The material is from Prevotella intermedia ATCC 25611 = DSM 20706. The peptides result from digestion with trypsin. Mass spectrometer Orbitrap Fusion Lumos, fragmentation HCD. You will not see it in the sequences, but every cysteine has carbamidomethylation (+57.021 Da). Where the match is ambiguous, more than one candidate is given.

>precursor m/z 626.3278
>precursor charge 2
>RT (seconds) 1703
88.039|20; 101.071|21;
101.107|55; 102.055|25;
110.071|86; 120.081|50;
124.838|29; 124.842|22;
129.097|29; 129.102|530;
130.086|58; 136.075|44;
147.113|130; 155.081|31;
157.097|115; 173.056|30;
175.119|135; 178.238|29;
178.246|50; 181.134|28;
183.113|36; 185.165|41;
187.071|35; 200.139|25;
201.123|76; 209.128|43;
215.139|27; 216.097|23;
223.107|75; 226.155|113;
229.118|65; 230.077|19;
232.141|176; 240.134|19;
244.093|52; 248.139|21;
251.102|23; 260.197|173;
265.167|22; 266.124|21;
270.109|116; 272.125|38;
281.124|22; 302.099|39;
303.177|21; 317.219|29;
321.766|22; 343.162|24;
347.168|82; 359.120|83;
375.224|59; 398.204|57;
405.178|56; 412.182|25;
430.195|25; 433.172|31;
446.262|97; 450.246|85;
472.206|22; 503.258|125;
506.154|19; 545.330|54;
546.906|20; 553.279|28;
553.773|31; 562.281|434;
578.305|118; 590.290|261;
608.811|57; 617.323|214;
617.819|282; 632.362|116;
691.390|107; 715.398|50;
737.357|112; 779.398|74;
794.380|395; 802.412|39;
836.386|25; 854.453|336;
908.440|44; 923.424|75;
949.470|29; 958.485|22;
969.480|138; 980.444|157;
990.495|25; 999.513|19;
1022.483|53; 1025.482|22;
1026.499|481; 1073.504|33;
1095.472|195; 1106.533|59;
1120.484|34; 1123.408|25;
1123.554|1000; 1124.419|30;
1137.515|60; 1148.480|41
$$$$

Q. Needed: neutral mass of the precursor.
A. 1250.641 Da = 2 × (m/z − 1.00728).

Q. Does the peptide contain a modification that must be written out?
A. The answer is no.

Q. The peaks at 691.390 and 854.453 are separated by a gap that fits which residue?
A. The gap is 163.063, which matches tyrosine (Y), residue mass 163.063.

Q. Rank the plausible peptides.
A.
#1 KPGDYLQFQR (confidence 0.99)

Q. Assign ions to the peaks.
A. 175.119 y1 +R, 303.177 y2 +Q, 450.246 y3 +F, 578.305 y4 +Q, 691.390 y5 +L, 854.453 y6 +Y, 969.480 y7 +D, 1026.499 y8 +G, 1123.554 y9 +P, 562.281 y9 2+, 226.155 b2 +KP, 398.204 b4 +GD, 802.412 b7 +YLQ, 949.470 b8 +F, 1106.533 y9-NH3, 553.279 y9-H2O 2+, 553.773 y9-NH3 2+, 209.128 b2-NH3, 265.167 b3-H2O, 101.107 a1, 617.323 prec-H2O 2+, 617.819 prec-NH3 2+, 155.081 int(PG), 173.056 int(GD), 270.109 int(PGD), 433.172 int(PGDY), 88.039 imm D, 101.071 imm Q, 120.081 imm F, 136.075 imm Y
Likely also present: LDNEM(ox)SVADLK/2 at m/z 625.80, with 147.113 y1, 229.118 b2, 260.197 y2, 343.162 b3, 375.224 y3, 446.262 y4, 472.206 b4, 545.330 y5, 632.362 y6, 779.398 y7, 908.440 y8, 1022.483 y9, 1137.515 y10